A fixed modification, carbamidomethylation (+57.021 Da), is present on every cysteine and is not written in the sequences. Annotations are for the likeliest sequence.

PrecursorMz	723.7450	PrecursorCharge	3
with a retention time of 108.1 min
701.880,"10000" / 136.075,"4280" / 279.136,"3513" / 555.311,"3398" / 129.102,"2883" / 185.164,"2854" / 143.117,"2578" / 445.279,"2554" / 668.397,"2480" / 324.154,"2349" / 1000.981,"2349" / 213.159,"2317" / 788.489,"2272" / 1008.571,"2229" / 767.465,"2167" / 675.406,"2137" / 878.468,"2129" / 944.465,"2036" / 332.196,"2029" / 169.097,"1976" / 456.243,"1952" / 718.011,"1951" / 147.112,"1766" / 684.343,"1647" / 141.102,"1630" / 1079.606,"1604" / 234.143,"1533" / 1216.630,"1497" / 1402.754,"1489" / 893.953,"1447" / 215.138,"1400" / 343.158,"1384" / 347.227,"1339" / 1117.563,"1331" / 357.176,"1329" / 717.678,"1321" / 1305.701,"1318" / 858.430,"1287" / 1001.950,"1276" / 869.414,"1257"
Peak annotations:
  147.112 y1 +K
  234.143 y2 +S
  347.227 y3 +I
  675.406 y6 +NTI
  788.489 y7 +I
  1008.571 y9 +GY
  1079.606 y10 +A
  1305.701 y12 +PE
  1402.754 y13 +P
  701.880 y13^2
  213.159 b2 +VI
  555.311 b5 +VNE
  668.397 b6 +I
  767.465 b7 +V
  129.102 y1-H2O
  185.164 a2
  215.138 internal TI
  324.154 internal PPE
  343.158 internal VNE
  357.176 internal NEI
  456.243 internal IVNE
  136.075 imm Y
Plausible peptides: {"VIVNEIVPPEAGYINTIISK": "almost certain, 99%"}
Modifications: none | Elemental formula: C100H165N23O30 | Calculated monoisotopic mass: 2168.2093 Da | Explained intensity: 62% | Bonds covered: 12 of 19 | Observed mass: 2168.213 Da

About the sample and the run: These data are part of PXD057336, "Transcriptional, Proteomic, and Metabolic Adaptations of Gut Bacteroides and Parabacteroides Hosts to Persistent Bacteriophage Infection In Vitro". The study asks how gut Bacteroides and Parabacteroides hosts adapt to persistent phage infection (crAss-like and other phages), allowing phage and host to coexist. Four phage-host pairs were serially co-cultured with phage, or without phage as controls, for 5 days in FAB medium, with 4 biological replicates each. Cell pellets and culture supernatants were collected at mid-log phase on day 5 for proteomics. The protein sample was treated with trypsin for digestion. Spectra were recorded on Orbitrap Exploris 480 using HCD fragmentation.